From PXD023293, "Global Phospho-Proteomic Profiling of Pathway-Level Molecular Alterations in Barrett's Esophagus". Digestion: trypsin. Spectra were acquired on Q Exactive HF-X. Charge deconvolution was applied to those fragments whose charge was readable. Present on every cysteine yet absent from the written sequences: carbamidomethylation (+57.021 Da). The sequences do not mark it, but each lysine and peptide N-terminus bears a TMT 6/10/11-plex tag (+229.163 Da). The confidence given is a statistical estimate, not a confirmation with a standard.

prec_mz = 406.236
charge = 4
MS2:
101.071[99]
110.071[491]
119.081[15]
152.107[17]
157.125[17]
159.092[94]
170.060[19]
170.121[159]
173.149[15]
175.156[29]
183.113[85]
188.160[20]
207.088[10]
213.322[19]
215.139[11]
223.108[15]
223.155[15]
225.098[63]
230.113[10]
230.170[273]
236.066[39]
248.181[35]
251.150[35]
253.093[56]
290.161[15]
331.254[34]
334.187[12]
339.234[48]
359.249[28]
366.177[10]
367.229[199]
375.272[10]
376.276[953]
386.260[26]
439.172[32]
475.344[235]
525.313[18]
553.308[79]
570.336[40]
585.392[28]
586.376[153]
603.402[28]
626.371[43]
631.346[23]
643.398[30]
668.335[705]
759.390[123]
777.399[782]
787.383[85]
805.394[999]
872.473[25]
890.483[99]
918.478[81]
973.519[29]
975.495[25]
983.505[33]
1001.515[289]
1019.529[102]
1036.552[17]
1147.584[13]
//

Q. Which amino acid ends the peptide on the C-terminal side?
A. Residue: lysine (K).

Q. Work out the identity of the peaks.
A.
mz,ion
376.276,y1
475.344,y2
603.402,y3
367.229,b1
553.308,b2
668.335,b3
805.394,b4
918.478,b5
1019.529,b6
1147.584,b7
359.249,y1-NH3
585.392,y3-H2O
586.376,y3-NH3
787.383,b4-H2O
1001.515,b6-H2O
339.234,a1
525.313,a2
777.399,a4
890.483,a5
215.139,internal LT
223.155,internal HL-CO
225.098,internal DH-CO
230.113,internal TQ
251.150,internal HL
253.093,internal DH
366.177,internal DHL
439.172,internal WDH
101.071,immonium Q
110.071,immonium H
159.092,immonium W
230.170,tag ion

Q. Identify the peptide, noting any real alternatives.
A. HWDHLTQVK
Estimated confidence: 99%
Other contenders: n/a

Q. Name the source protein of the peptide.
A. Enoyl-CoA hydratase, mitochondrial (ECHS1, P30084), residues 119 to 127.

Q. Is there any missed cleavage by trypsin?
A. It has none.

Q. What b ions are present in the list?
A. b1, b2, b3, b4, b5, b6 and b7.

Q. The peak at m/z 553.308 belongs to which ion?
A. The peak at m/z 553.308 is assigned to b2, which represents the first 2 residues (HW), charge 1+.